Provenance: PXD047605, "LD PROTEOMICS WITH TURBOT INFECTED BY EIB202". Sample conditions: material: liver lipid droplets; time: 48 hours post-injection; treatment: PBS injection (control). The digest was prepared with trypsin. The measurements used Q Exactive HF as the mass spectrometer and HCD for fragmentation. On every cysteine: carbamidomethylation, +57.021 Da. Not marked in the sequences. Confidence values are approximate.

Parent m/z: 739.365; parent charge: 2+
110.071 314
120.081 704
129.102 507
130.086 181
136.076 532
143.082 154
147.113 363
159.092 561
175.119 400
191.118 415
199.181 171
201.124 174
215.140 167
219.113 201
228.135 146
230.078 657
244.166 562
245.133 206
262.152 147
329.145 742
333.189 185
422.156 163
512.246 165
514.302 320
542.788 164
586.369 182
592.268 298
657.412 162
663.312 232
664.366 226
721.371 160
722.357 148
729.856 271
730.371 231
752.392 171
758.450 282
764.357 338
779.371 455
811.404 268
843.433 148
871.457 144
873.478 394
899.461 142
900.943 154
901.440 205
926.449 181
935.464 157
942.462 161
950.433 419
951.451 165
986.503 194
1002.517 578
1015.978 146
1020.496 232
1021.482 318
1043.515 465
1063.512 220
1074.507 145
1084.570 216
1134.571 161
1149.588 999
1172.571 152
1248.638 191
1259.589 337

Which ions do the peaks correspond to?
175.119 [y1] | 586.369 [y5] | 657.412 [y6] | 758.450 [y7] | 873.478 [y8] | 1002.517 [y9] | 1149.588 [y10] | 1248.638 [y11] | 230.078 [b2] | 329.145 [b3] | 730.371 [precursor-18^2] | 120.081 [Imm-F]

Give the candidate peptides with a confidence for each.
1) NDVFEDTAGLIQR	confident
Likely co-fragmented peptide: AFSEGSFDVIYSR/2 at m/z 739.35, with 219.113 [b2] | 262.152 [y2] | 752.392 [y6] | 899.461 [y7] | 1043.515 [y9] | 1259.589 [y11]